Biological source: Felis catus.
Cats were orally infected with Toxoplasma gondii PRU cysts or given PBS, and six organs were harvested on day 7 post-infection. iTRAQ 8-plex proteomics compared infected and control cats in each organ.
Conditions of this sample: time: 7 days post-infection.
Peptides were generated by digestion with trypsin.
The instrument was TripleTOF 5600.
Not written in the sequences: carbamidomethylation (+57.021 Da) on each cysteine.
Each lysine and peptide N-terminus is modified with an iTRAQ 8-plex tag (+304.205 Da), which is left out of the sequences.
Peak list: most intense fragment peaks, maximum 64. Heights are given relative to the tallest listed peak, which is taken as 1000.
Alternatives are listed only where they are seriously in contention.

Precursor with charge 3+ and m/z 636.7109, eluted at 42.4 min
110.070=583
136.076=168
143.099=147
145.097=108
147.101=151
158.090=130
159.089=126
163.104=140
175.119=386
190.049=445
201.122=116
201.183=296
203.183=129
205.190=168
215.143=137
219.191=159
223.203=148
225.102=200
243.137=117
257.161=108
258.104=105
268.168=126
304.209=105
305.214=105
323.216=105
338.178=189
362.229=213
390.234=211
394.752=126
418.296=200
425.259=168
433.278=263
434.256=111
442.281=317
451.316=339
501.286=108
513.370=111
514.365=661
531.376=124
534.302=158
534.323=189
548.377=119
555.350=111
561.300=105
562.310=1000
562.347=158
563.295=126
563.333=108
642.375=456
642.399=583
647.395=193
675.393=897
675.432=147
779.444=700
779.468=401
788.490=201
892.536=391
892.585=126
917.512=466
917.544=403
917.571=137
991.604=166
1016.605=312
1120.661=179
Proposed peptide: IQELENRNKR
Certainty: confident, 99%
Modifications: only the fixed ones | Calculated monoisotopic mass: 1907.1162 Da | Mass error: -2.8 ppm | Matched intensity: 20% | Cleavages seen: 6 of 9 | Source protein: Uncharacterized protein (MEI1, A0ABI7ZF54) | Protein positions: 367-376 | Taxon: Felis catus | Precursor neutral mass: 1907.111 Da
Annotated peaks:
158.090 y1-17
175.119 y1
304.209 y2^2+
305.214 cleaved tag
418.296 b1
647.395 a3
675.393 b3
788.490 b4
917.512 b5
991.604 y5
1120.661 y6